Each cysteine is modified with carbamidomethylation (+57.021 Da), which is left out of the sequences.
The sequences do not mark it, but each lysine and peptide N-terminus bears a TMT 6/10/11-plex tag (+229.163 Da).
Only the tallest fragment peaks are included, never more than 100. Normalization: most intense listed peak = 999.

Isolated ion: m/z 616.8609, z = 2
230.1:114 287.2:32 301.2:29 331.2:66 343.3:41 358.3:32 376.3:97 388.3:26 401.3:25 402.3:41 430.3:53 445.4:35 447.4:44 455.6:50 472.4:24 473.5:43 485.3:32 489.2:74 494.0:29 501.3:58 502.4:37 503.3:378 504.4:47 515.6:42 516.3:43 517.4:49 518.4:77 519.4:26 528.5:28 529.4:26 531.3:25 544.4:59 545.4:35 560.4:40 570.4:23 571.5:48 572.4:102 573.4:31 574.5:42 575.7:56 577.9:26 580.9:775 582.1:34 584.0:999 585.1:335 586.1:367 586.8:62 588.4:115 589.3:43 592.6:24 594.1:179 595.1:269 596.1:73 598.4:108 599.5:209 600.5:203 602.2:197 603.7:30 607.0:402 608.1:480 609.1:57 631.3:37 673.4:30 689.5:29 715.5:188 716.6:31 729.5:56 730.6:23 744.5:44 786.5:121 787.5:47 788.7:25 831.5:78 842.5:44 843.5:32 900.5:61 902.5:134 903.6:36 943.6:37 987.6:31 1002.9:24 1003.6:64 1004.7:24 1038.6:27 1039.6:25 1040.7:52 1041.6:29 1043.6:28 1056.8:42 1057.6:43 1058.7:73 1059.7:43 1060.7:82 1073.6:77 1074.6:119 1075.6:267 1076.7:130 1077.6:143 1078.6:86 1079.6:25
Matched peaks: 331.2 (b1) | 402.3 (b2) | 430.3 (y4-NH3) | 489.2 (b3) | 518.4 (y5) | 519.4 (y5 M+1) | 574.5 (a4) | 602.2 (b4) | 608.1 (parent-H2O^2) | 631.3 (y6) | 715.5 (b5) | 716.6 (b5 M+1) | 744.5 (y7) | 786.5 (b6) | 787.5 (b6 M+1) | 831.5 (y8) | 900.5 (b7) | 902.5 (y9) | 903.6 (y9 M+1) | 987.6 (b8) | 1040.7 (b9-H2O) | 1058.7 (b9) | 1059.7 (b9 M+1)
Top candidate: TASLLANSAR (confident)
Precursor mass error: -1.2 ppm; Share of listed intensity explained: 21%; Cleavages seen: 9 of 9; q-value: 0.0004; Measured neutral mass: 1231.707 Da; Order not shown by the fragments: none

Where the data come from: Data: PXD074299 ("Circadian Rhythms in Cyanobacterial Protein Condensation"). The sample originates from Synechococcus elongatus PCC 7942 = FACHB-805. Enzyme: trypsin. Instrument: Orbitrap Fusion Lumos (fragmentation by CID). Low-resolution MS/MS; allow 0.5 m/z on fragment masses.